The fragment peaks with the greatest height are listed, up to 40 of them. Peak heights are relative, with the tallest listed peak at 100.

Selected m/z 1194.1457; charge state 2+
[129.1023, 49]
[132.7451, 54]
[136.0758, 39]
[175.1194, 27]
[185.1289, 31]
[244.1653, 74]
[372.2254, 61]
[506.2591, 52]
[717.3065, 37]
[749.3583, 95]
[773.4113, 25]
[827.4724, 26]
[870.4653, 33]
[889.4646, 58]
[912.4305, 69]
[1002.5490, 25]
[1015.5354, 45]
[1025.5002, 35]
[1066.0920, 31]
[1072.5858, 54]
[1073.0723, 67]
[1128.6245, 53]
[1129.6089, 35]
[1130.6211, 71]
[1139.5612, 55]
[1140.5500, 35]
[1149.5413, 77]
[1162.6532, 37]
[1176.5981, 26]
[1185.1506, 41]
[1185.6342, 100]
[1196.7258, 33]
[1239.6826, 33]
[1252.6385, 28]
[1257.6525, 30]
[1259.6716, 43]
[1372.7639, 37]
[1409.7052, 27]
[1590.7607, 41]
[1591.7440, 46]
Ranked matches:
1. KESLSVEELIEKISSETIGAPK (0.90)
Molecular formula: C104H179N25O38
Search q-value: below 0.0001
Taxon: Methanococcus maripaludis
Order not fixed by the main ion series: K1-E7, E8-L9, S14-I18, G19-A20, P21-K22
Fragment ions:
[129.1023, 49] <y1-H2O>
[132.7451, 54] <?>
[136.0758, 39] <?>
[175.1194, 27] <?>
[185.1289, 31] <?>
[244.1653, 74] <y2>
[372.2254, 61] <y4>
[506.2591, 52] <?>
[717.3065, 37] <?>
[749.3583, 95] <?>
[773.4113, 25] <b7>
[827.4724, 26] <?>
[870.4653, 33] <?>
[889.4646, 58] <y9>
[912.4305, 69] <?>
[1002.5490, 25] <y10>
[1015.5354, 45] <b9>
[1025.5002, 35] <?>
[1066.0920, 31] <?>
[1072.5858, 54] <b20²⁺>
[1073.0723, 67] <?>
[1128.6245, 53] <b10>
[1129.6089, 35] <?>
[1130.6211, 71] <y11>
[1139.5612, 55] <?>
[1140.5500, 35] <?>
[1149.5413, 77] <?>
[1162.6532, 37] <?>
[1176.5981, 26] <?>
[1185.1506, 41] <prec-H2O²⁺>
[1185.6342, 100] <prec-NH3²⁺>
[1196.7258, 33] <?>
[1239.6826, 33] <?>
[1252.6385, 28] <?>
[1257.6525, 30] <b11>
[1259.6716, 43] <y12>
[1372.7639, 37] <y13>
[1409.7052, 27] <?>
[1590.7607, 41] <?>
[1591.7440, 46] <?>

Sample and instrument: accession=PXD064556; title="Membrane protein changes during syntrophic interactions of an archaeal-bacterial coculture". Species listed for the study: Nitratidesulfovibrio vulgaris str. Hildenborough and Methanococcus maripaludis S2. Sample conditions: treatment: monoculture; material: whole cells; medium: CCMA medium, anaerobic, 37 °C; time: stationary phase. The peptides come from proteins digested with trypsin. Acquisition details: instrument Orbitrap Exploris 480, fragmentation HCD.